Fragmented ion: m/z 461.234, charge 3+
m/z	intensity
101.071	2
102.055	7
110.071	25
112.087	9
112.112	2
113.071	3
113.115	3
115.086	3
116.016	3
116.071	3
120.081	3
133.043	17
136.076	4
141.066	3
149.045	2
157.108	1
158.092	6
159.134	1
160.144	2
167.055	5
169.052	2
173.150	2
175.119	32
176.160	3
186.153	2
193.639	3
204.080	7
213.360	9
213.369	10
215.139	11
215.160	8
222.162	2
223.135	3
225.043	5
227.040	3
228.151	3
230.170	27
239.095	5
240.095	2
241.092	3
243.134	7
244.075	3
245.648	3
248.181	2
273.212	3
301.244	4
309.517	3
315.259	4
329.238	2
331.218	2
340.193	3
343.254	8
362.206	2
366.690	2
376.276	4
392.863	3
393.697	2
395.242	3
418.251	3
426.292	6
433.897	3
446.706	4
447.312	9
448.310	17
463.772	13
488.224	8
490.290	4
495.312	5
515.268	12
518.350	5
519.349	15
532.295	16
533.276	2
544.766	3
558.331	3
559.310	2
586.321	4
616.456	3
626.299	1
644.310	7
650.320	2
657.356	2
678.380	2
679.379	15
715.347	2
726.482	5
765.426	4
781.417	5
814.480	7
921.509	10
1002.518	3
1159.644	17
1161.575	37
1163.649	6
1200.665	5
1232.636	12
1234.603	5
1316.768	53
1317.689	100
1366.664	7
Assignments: 102.055: immonium E; 112.087: immonium R-NH3; 133.043: immonium C(cam); 157.108: y_1-H2O; 158.092: y_1-NH3; 175.119: y_1; 223.135: y_3(2+); 230.170: tag ion; 315.259: a_1; 331.218: y_2; 343.254: b_1; 366.690: y_6(2+); 426.292: b_2-CH4SO; 446.706: y_7(2+); 490.290: b_2; 515.268: y_4-NH3; 532.295: y_4; 586.321: b_3-CH4SO; 644.310: y_5-NH3; 650.320: b_3; 657.356: b_4-CH4SO; 715.347: y_6-NH3
Candidate peptides:
1) [+229.1629]-LM[+15.9949]C[+57.0215]AESNRR (0.90)
Theoretical neutral mass: 1380.6805 Da; Matched intensity: 24%; Backbone bonds with an ion: 7 of 8; Species: Homo sapiens; Neutral mass: 1380.680 Da; Order not fixed by the main ion series: A4-E5

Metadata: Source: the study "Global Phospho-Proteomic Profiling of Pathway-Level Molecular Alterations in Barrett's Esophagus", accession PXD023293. The sample was prepared from Homo sapiens. Conditions of this sample: material: esophageal biopsy; multiplexed: Barrett's esophagus, paired adjacent normal and non-Barrett's control biopsies. For digestion, trypsin was used. The mass spectrometer used for acquisition was Q Exactive HF-X. These are deconvoluted peaks, so an ion of higher charge, the precursor included, can appear at its 1+ m/z.